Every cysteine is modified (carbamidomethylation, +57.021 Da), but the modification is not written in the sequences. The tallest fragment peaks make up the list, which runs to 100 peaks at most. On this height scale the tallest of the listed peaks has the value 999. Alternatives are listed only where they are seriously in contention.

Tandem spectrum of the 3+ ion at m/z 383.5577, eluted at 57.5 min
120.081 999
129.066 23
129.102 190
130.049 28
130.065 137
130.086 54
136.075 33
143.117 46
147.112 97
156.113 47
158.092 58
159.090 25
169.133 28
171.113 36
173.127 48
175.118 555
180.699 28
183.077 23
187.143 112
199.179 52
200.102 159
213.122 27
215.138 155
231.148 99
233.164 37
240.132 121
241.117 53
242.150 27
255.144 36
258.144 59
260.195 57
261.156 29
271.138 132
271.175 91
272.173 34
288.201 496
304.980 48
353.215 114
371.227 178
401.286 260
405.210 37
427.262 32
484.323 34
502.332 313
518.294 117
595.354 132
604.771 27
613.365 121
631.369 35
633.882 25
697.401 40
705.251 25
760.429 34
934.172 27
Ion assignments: imm F = 120.08, y1 = 175.12, y2 = 288.20, y4 = 502.33, y3 = 401.29, b3 = 371.23, TL internal = 215.14, y5-H2O = 613.37, b2-H2O = 240.13, b4 = 518.29, b3-H2O = 353.22, TL-CO internal = 187.14, y2-NH3 = 271.18, b2 = 258.14, y1-NH3 = 158.09, b2-NH3 = 241.12, y5 = 631.37, y6-H2O = 760.43, y4-H2O = 484.32
Top candidate: KEIFETLIR
Confidence: 99%
Theoretical neutral mass: 1147.6601 Da; Bond coverage: 7 of 8; Species: Mus musculus; Neutral mass: 1147.651 Da; Stretches of unproven order: K1-E2

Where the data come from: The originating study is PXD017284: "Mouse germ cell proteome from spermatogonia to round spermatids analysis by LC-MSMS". The sample under study is from Mus musculus. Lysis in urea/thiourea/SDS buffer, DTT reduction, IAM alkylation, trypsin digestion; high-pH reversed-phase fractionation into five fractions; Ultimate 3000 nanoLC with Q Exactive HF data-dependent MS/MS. Peptides were produced with trypsin as the protease. Fragmentation by HCD; spectra measured on Q Exactive HF.